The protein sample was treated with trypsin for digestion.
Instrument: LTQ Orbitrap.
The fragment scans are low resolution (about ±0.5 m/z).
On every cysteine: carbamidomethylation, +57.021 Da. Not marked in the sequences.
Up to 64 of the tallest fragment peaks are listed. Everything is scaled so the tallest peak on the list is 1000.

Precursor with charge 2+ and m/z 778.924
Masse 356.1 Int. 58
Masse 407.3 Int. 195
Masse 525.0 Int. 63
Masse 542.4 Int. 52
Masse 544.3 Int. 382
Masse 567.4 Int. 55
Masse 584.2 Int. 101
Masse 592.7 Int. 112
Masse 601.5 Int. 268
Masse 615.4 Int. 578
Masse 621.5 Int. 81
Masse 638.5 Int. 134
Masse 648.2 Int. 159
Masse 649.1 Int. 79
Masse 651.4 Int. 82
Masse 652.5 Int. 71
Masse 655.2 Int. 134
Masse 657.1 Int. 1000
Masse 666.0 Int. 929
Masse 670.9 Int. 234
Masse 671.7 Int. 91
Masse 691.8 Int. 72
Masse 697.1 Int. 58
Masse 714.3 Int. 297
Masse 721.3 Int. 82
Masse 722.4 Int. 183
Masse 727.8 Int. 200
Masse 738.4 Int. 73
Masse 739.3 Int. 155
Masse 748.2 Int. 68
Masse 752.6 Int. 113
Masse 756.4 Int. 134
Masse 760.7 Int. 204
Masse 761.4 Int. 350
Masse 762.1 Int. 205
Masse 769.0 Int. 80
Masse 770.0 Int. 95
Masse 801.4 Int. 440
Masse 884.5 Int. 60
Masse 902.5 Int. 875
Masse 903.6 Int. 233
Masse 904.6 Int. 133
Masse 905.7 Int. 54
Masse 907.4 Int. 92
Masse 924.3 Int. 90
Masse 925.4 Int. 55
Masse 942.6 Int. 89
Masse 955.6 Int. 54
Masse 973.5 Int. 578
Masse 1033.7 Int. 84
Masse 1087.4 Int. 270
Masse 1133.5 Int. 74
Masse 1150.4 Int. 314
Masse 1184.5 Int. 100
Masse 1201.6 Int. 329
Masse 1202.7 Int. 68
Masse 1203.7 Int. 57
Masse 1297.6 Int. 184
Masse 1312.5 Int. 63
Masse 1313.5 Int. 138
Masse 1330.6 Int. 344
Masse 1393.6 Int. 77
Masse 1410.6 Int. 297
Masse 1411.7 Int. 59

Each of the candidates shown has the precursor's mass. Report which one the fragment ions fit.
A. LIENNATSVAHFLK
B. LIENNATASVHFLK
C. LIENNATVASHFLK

LIENNATSVAHFLK, option A.

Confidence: 99%
Annotated peaks: y12++ = 666.0; y8 = 902.5; y5 = 615.4; y9 = 973.5; y7 = 801.4; y4 = 544.3; y12 = 1330.6; y11 = 1201.6; b11 = 1150.4; b13 = 1410.6; y6 = 714.3; y10 = 1087.4; y11++ = 601.5; y8 isotope = 903.6; y3 = 407.3; b12 = 1297.6; y13++ = 722.4; b7-NH3 = 739.3; b6 = 655.2; b7 = 756.4; b5 = 584.2; y11-NH3 = 1184.5; parent-H2O++ = 770.0; b9 = 942.6; b13-NH3 = 1393.6; b11-NH3 = 1133.5; b7-H2O = 738.4; y11 isotope = 1202.7; y12-H2O = 1312.5; y8-H2O = 884.5; b13 isotope = 1411.7; b3 = 356.1; y9-H2O = 955.6